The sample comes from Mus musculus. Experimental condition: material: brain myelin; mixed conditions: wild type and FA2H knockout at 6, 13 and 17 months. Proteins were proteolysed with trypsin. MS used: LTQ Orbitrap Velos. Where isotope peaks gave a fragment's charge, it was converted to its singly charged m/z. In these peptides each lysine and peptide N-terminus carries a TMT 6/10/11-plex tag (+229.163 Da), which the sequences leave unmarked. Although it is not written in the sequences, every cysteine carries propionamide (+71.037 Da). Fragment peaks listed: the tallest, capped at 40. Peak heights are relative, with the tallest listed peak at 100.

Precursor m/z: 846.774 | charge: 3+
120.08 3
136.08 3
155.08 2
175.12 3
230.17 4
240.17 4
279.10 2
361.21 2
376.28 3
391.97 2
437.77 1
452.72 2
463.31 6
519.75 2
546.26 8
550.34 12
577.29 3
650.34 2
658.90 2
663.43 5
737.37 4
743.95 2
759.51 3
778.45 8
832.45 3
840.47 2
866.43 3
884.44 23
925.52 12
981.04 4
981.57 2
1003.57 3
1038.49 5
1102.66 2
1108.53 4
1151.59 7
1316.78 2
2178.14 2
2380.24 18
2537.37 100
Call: YAGESFPGIYDALFDISSK
Certainty: 99%
Mods: only the fixed ones | Molecular formula: C113[13C]8H178N22[15N]2O35 | Calculated monoisotopic mass: 2537.3096 Da | Bond coverage: 10 of 18 | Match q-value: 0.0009 | From protein: Glutamate carboxypeptidase 2 (Folh1, O35409) | Protein positions: 702-720 | Precursor neutral mass: 2537.300 Da | Residues the ladder does not order: Y1-E4, P7-I9, Y10-L13
Peak annotations:
m/z 376.28: y1 +K
m/z 463.31: y2 +S
m/z 550.34: y3 +S
m/z 663.43: y4 +I
m/z 778.45: y5 +D
m/z 925.52: y6 +F
m/z 650.34: b4
m/z 737.37: b5 +S
m/z 884.44: b6 +F
m/z 1151.59: b9 +PGI
m/z 866.43: b6-H2O
m/z 546.26: int(PGIYD)
m/z 120.08: F immonium
m/z 136.08: Y immonium
m/z 230.17: intact tag